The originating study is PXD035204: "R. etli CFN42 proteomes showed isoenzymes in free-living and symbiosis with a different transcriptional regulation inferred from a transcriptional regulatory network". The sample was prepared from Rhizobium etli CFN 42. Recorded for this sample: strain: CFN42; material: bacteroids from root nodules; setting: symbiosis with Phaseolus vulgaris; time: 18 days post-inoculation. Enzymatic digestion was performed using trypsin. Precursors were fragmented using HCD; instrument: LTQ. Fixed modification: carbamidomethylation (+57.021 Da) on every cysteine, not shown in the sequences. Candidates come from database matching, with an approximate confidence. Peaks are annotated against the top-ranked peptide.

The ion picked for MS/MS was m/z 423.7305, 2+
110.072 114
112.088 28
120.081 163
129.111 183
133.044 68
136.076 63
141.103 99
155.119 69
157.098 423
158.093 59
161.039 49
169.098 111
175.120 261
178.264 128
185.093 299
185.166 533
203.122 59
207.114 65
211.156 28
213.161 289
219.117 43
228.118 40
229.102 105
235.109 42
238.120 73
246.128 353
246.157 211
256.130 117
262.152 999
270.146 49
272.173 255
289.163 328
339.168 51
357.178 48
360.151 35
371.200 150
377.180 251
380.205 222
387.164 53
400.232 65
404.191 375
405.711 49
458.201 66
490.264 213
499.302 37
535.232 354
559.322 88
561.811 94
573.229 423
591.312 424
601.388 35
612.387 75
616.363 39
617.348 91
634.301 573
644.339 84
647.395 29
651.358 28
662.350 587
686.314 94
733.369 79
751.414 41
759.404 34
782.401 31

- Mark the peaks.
  175.120: y1 +R | 289.163: y3 +GG | 404.191: y4 +N[+0.9840] | 535.232: y5 +M | 634.301: y6 +V | 733.369: y7 +V | 213.161: b2 +LV | 158.093: y1-17 | 387.164: y4-17 | 185.166: a2 | 112.088: imm. R-17

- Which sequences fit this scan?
  LVVMN[+0.9840]GGR (near certain)

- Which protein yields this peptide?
  sn-glycerol-3-phosphate import ATP-binding protein UgpC 1 (ugpC1, Q2K6L3), residues 204 to 211; number of other genes with the same peptide: 1.